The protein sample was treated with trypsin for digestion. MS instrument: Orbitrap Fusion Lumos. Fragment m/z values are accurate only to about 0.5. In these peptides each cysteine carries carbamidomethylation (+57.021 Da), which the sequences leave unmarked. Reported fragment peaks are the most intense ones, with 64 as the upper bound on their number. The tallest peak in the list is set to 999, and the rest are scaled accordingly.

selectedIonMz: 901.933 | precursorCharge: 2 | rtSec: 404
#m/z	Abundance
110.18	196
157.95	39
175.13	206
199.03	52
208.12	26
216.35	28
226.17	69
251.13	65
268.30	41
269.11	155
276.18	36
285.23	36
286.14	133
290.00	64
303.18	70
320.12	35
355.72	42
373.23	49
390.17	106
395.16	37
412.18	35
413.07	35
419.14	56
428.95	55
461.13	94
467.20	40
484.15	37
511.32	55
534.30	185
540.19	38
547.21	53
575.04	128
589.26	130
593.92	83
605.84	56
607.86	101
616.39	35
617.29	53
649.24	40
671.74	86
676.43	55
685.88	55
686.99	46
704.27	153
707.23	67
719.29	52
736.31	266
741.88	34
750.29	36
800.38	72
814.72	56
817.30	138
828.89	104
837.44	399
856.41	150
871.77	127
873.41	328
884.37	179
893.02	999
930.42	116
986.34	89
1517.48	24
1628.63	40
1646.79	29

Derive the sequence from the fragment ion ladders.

The precursor at m/z 901.933 with charge 2+ has a neutral mass of 1801.851 Da.

y ladder (C-terminus first), start = water + proton (19.018):
y1 175.13: +156.11 = R
y2 303.18: +128.05 = K/Q
y3 390.17: +86.99 = S
y4 461.13: +70.96 = A
y5 589.26: +128.13 = K/Q
y6 736.31: +147.05 = F
y7 873.41: +137.10 = H
y8 986.34: +112.93 = L/I
Gap between the last y ion and the whole peptide (MH+): 816.52 = a gap (residues unknown)

Reading from the N-terminal end, the b series starts at a proton (1.007):
b2 286.14: +285.13 = possibly E + R, or V + W
b4 575.04: +288.90 = possibly C(+57.02) + E
b5 704.27: +129.23 = E
b6 817.30: +113.03 = L/I
b7 930.42: +113.12 = L/I
b 1628.63: +698.21 = a gap (residues unknown)
Beyond the last b ion, up to the whole peptide (MH+, less water): 156.22 = R

Partial sequence: [285.13 Da][288.90 Da]ELLHF(K/Q)AS(K/Q)R. Mass does not tell L from I, so L stands for either.

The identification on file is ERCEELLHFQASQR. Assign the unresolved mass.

285.13: ER, 285.144 by calculation
288.90: C[+57.0215]E, 289.073 by calculation
The peptide's calculated mass is 1801.853 Da.

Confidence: 0.99
Assigned peaks: 110.18 = imm(H), 175.13 = y1, 269.11 = b2-NH3, 285.23 = y2-H2O, 286.14 = b2, 303.18 = y2, 373.23 = y3-NH3, 390.17 = y3, 461.13 = y4, 534.30 = b8²⁺, 547.21 = a4, 575.04 = b4, 589.26 = y5, 605.84 = y10-H2O²⁺, 607.86 = b9²⁺, 671.74 = b10²⁺, 704.27 = b5, 719.29 = y6-NH3, 736.31 = y6, 800.38 = b6-NH3, 817.30 = b6, 828.89 = y13-H2O²⁺ or y13-NH3²⁺, 837.44 = y13²⁺, 856.41 = y7-NH3, 873.41 = y7, 893.02 = precursor-H2O²⁺, 930.42 = b7, 986.34 = y8, 1628.63 = b13